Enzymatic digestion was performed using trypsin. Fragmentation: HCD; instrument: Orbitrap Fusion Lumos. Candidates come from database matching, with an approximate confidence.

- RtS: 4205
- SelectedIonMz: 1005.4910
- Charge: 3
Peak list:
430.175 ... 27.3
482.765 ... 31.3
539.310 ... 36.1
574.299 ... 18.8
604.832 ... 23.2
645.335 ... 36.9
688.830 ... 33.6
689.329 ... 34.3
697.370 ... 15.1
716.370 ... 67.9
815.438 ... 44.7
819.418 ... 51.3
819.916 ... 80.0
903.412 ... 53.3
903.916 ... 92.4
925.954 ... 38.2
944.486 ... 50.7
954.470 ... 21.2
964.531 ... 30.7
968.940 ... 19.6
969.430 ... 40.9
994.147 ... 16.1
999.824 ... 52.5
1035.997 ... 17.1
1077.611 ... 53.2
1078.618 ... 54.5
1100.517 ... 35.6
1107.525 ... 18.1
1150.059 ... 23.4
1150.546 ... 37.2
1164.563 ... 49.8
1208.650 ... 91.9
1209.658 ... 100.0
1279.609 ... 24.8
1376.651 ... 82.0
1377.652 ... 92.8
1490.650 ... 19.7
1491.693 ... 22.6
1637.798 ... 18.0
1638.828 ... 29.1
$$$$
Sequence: LVEDTRIHIMPSMN[Deamidated]PDGYEVAAAAQER
Confidence: highly likely
PTMs: deamidation on N14; Elemental formula: C128H204N36O44S2; Precursor error: +7.9 ppm
Annotation: {"y5": 574.299, "y6": 645.335, "y7": 716.370, "y8": 815.438, "y9": 944.486, "y10": 1107.525, "y11": 1164.563, "y12": 1279.609, "y13": 1376.651, "y13++": 688.830, "y14": 1491.693, "y17++": 903.916, "y18++": 969.430, "b8": 964.531, "b8++": 482.765, "b9": 1077.611, "b9++": 539.310, "b10": 1208.650, "b10++": 604.832, "b14": 1638.828, "b14++": 819.916, "b16++": 925.954, "b17++": 954.470, "b18++": 1035.997, "b19++": 1100.517, "b20++": 1150.059, "b6-NH3": 697.370, "precursor-NH3+++": 999.824, "y13++ 13C": 689.329, "b9 13C": 1078.618, "b10 13C": 1209.658, "y13 13C": 1377.652}